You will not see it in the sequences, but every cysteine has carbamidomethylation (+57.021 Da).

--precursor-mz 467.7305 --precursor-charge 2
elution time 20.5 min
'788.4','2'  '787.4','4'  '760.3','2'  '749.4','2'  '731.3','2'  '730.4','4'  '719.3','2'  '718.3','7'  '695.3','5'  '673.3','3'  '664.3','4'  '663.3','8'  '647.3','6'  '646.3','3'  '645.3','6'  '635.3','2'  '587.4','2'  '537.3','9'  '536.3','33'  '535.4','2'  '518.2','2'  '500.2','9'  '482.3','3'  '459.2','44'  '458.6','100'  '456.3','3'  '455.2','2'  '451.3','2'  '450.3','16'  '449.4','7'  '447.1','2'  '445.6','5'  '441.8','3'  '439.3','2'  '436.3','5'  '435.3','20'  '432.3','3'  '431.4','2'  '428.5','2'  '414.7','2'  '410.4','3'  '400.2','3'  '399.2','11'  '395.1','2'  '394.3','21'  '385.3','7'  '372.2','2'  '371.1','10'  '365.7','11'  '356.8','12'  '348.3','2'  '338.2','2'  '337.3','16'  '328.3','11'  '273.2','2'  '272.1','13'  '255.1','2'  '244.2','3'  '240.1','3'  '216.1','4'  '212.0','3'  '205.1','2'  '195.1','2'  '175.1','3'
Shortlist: {"FGGHTYPR": "99%"}
Formula: C43H59N13O11
Precursor error: +0.8 ppm
Matched intensity: 66%
Bonds covered: 7 of 7
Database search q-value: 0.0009
Cleavage: one end was not made by the enzyme
Labelled peaks: {"175.1": "y1", "244.2": "b3-H2O", "272.1": "y2", "328.3": "y5-H2O²⁺", "337.3": "y5²⁺", "356.8": "y6-H2O²⁺", "365.7": "y6²⁺", "394.3": "y7²⁺", "399.2": "b4", "400.2": "b4+i", "435.3": "y3", "436.3": "y3+i", "458.6": "precursor-H2O²⁺", "482.3": "b5-H2O", "500.2": "b5", "536.3": "y4", "537.3": "y4+i", "645.3": "b6-H2O", "646.3": "b6-H2O+i", "663.3": "b6", "664.3": "b6+i", "673.3": "y5", "730.4": "y6", "731.3": "y6+i", "760.3": "b7", "787.4": "y7", "788.4": "y7+i"}

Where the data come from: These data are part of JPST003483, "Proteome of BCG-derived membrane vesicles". The sample material stems from Mycobacterium tuberculosis variant bovis BCG. The proteomes of membrane vesicles (extracellular vesicles) from Mycobacterium bovis BCG were compared between two culture conditions: static culture in Sauton's medium, used for vaccine production, and planktonic culture in Mueller-Hinton II broth. Two samples came from each condition. Conditions of this sample: strain: BCG; material: membrane vesicles; extract: SDS-PAGE in-gel tryptic digest. The sample was digested using trypsin. Acquired on LTQ Orbitrap Velos Pro. Fragment masses are of low resolution, good to about 0.5 m/z.